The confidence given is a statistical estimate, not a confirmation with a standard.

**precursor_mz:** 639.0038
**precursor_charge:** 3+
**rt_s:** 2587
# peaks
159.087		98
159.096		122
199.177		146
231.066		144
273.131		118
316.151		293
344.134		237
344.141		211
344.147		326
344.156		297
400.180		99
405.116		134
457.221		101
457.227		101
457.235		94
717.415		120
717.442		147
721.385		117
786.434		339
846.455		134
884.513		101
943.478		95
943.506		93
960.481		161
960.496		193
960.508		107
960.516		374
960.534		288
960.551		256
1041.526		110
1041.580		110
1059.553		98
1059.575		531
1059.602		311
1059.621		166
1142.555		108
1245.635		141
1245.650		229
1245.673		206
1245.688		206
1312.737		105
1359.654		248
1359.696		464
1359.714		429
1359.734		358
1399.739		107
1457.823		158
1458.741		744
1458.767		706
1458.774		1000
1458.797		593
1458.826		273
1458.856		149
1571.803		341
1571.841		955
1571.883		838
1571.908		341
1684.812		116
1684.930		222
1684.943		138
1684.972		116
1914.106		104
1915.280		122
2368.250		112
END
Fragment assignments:
mz,ion
231.066,b2
316.151,a3
344.147,b3
457.227,b4
717.415,y6
721.385,y12-NH3^2
786.434,y13^2
846.455,y7
943.478,y8-NH3
960.508,y8
1041.580,y9-H2O
1059.575,y9
1245.650,y10
1359.696,y11
1458.767,y12
1571.841,y13
1684.943,y14
Proposed peptide: DDIIVNWVNETLREAK (prob. 99%)
PTMs: none
Elemental formula: C84H135N23O28
Error: +2.5 ppm
Matched intensity: 31%
Backbone bonds with an ion: 9 of 15
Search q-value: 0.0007
Organism: Homo sapiens
Residues whose order the peaks leave open: T11-K16

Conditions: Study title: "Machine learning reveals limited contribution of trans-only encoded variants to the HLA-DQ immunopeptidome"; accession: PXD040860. The sample analysed here came from Homo sapiens. Sample conditions: run type: fraction series; strain: IHW09013; material: HLA-homozygous B lymphoblastoid cells; medium: RPMI with 15% fetal bovine serum and sodium pyruvate; extract: HLA-DQ-bound peptides (SPVL3 antibody affinity eluate); fraction: RP-HPLC fraction 27. No protease was used to prepare these peptides. The spectra were recorded on TripleTOF 5600.